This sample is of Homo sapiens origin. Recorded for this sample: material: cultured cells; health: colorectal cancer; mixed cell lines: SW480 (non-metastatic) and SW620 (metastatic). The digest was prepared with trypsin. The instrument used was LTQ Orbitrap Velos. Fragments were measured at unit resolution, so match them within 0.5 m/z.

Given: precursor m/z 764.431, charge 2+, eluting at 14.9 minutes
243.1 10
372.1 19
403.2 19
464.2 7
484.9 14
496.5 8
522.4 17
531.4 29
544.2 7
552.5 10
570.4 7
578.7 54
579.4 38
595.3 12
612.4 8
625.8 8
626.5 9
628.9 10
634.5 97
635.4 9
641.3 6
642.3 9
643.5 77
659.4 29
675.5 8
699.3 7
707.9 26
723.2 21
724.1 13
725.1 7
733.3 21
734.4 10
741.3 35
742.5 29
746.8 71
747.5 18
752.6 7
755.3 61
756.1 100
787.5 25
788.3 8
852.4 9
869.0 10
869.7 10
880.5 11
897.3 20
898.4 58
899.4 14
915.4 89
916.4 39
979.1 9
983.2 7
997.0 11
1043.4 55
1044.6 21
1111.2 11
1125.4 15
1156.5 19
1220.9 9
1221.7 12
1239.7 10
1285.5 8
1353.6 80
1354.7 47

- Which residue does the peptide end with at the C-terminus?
  Arginine, i.e. R.

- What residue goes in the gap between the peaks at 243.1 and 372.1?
  A gap of 129.0 fits glutamate (E), residue mass 129.0.

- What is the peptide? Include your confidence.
  LEELKQQQKLDR, firm

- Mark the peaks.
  {"243.1": "b2", "372.1": "b3", "403.2": "y3", "522.4": "y8^2", "531.4": "y4", "578.7": "y9^2", "595.3": "b5-18", "641.3": "y5-18", "642.3": "y5-17", "643.5": "y10^2", "659.4": "y5", "707.9": "y11^2", "723.2": "b6-18", "741.3": "b6", "755.3": "parent-18^2", "787.5": "y6", "788.3": "y6+i", "852.4": "b7-17", "915.4": "y7", "916.4": "y7+i", "1043.4": "y8", "1044.6": "y8+i", "1125.4": "b9", "1156.5": "y9", "1221.7": "b10-17", "1285.5": "y10", "1353.6": "b11", "1354.7": "b11+i"}

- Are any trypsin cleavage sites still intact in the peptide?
  The sequence shows 2: after K5 and K9.

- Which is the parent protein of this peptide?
  Guanine nucleotide-binding protein-like 3 (GNL3, Q9BVP2), residues 71 to 82.

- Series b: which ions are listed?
  b2, b3, b6, b9 and b11.